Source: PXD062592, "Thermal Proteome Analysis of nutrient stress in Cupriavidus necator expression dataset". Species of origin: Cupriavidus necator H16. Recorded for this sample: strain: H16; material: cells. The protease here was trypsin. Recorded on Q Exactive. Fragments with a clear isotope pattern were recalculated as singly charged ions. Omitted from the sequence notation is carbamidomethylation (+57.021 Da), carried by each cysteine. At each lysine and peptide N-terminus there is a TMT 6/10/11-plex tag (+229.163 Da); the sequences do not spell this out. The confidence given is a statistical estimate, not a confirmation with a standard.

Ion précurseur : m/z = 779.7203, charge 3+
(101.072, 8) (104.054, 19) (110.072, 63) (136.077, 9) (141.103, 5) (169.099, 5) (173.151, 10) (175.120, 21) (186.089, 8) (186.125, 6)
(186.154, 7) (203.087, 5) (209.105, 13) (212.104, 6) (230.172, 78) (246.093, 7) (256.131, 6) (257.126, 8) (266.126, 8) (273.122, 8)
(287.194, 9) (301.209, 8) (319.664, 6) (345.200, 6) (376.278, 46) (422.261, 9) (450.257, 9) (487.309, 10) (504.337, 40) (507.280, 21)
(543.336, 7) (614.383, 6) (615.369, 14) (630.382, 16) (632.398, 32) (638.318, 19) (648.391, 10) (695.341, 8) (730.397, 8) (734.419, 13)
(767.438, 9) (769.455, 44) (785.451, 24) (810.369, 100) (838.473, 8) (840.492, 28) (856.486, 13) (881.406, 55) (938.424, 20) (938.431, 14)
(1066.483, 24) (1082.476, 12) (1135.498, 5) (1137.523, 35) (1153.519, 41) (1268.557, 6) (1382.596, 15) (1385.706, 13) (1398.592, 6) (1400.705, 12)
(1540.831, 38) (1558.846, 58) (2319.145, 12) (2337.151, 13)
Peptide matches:
- GYGMGDAGQAMNVAH(ox)QQK (confidence 50%)
- GYGMGDAGQAM(ox)NVAHQQK (confidence 50%)
Too few site-determining ions to place the modification firmly.
Protein: Pyruvate dehydrogenase E1 component (pdhA, Q59097) | Location: 399-416 | Organism: Cupriavidus necator | Neutral mass: 2336.139 Da
Labelled peaks under the best match: [(810.369, "b6+"), (230.172, "tag ion"), (110.072, "immonium H"), (881.406, "b7+"), (376.278, "y1+"), (504.337, "y2+"), (1137.523, "b10+"), (632.398, "y3+"), (1066.483, "b9+"), (785.451, "y4+"), (507.280, "b3+"), (938.424, "b8+"), (104.054, "immonium M"), (638.318, "b4+"), (1382.596, "b12+"), (615.369, "y3-NH3+"), (2337.151, "precursor+"), (856.486, "y5+"), (487.309, "y2-NH3+"), (767.438, "y4-H2O+"), (422.261, "a2+"), (136.077, "immonium Y"), (287.194, "b1+"), (450.257, "b2+"), (101.072, "immonium Q"), (257.126, "internal QQ"), (695.341, "b5+"), (186.089, "internal GQ"), (246.093, "internal MN"), (1268.557, "b11+"), (614.383, "y3-H2O+"), (203.087, "internal AM")]